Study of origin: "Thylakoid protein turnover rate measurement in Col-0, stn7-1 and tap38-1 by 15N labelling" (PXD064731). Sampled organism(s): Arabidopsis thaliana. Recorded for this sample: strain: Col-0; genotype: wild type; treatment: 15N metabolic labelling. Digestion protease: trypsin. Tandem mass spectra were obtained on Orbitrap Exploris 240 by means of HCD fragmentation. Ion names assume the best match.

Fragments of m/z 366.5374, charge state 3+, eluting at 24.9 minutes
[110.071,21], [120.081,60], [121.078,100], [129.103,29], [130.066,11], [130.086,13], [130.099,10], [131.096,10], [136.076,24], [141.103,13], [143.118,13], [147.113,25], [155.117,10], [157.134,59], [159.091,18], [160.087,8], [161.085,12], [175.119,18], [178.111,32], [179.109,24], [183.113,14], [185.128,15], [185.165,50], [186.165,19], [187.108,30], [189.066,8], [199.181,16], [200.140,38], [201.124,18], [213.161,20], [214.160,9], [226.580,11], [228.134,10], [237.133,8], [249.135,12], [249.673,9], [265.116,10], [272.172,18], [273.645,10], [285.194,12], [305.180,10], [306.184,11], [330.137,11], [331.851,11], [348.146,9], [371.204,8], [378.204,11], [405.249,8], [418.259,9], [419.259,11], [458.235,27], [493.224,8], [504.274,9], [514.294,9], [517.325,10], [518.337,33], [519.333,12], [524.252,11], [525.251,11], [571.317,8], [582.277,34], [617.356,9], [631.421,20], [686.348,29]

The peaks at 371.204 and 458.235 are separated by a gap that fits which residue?
Measured gap 87.031 versus residue mass 87.032: a match to serine (S).

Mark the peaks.
y1 +K (147.113) | y3 +SH (371.204) | y4 +S (458.235) | y5 +I (571.317) | y6 +D (686.348) | b2 +NL (228.134) | y1-H2O (129.103) | y1-NH3 (130.086) | a2 (200.140) | imm(H) (110.071)

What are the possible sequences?
NLAIDISSHK (almost certain)

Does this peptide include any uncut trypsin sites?
Missed sites: 0.

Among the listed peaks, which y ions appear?
y1, y3, y4, y5 and y6.